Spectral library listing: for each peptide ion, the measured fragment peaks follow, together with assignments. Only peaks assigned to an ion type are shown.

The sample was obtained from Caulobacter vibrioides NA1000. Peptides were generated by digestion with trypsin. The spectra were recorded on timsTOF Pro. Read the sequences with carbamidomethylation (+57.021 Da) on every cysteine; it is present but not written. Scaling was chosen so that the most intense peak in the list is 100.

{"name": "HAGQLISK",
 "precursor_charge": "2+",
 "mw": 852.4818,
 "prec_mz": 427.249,
 "mz_values": [234.145,248.113,266.122,299.172,347.229,366.189,370.210,394.183,460.314,479.271,489.260,507.268,592.360,602.343,620.349,645.392,689.372,707.383,716.431,853.489],
 "intensity_values": [12,8,6,5,17,13,14,100,7,61,6,87,29,6,24,41,7,8,24,34],
 "label": ["y2","b3-18","b3","int(GQL)","y3","a4","int(AGQL)","b4","y4","a5","b5-18","b5","a6","b6-18","b6","y6","b7-18","b7","y7","precursor"]}
Confidence: 0.99

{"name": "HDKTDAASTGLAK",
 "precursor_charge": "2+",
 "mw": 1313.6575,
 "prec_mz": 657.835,
 "mz_values": [576.335,584.786,589.306,597.260,668.302,833.437,934.482,1062.589,1177.611,1314.666],
 "intensity_values": [2,3,4,2,1,2,5,4,2,100],
 "label": ["y6","b12^2","y12^2","b5","b6","y9","y10","y11","y12","precursor"]}
Confidence: 0.99

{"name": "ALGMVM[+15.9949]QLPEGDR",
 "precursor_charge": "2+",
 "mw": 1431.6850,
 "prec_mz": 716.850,
 "mz_values": [242.151,347.171,389.183,472.260,476.211,530.756,573.260,619.297,681.327,686.345,708.346,719.352,747.347,814.404,860.437,897.442,961.439,1060.515,1248.552,1432.686],
 "intensity_values": [6,8,5,11,5,17,100,11,5,12,6,8,14,14,10,11,29,20,9,37],
 "label": ["b3","y3","int(M[+15.9949]QL)","b5","y4","y9^2","y5","b6","y12^2","y6","precursor-17^2","a7","b7","y7","b8","y8-64","y8","y9","y11","precursor"]}
Confidence: 0.99

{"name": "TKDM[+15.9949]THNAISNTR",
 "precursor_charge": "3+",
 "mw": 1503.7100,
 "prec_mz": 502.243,
 "mz_values": [390.217,449.198,477.241,496.572,580.773,590.321,629.785,661.361,702.337,758.380,775.408,912.458,1211.572,1275.575,1504.722],
 "intensity_values": [13,18,100,50,17,31,16,37,16,16,40,14,72,99,38],
 "label": ["y3","b8-18^2","y4","precursor-17^3","y10^2","y5","y11-17^2","y6","y12^2","y7-17","y7","y8","y11-64","y11","precursor"]}
Confidence: 0.99

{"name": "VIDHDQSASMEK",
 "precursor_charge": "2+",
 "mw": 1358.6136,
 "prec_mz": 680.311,
 "mz_values": [328.186,407.193,437.249,465.243,494.229,496.178,516.724,580.275,652.298,671.308,780.355,795.372,848.378,895.379,935.422,953.430,1032.439,1129.458,1147.469,1260.552,1359.620],
 "intensity_values": [1,2,3,3,2,1,6,3,1,4,3,1,1,7,3,3,1,3,22,12,100],
 "label": ["b3","y3","a4","b4","y4","int(DHDQ)","y9^2","b5","y6","precursor-18^2","y7","b7","b8-18","y8","b9-18","b9","y9","y10-18","y10","y11","precursor"]}
Confidence: 0.99

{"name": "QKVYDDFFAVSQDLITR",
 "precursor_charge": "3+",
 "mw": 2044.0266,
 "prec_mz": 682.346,
 "mz_values": [493.189,502.339,548.760,557.763,607.291,617.360,634.315,641.817,745.421,749.345,815.427,832.454,896.416,914.504,931.522,1002.555,1097.489,1114.505],
 "intensity_values": [19,29,25,22,20,97,30,27,83,15,27,96,66,13,100,25,16,34],
 "label": ["int(VYDD)","y4","b9-18^2","b9^2","b10^2","y5","b5","b11-18^2","y6","b6","y7-17","y7","b7","y8-17","y8","y9","b9-17","b9"]}
Confidence: 0.99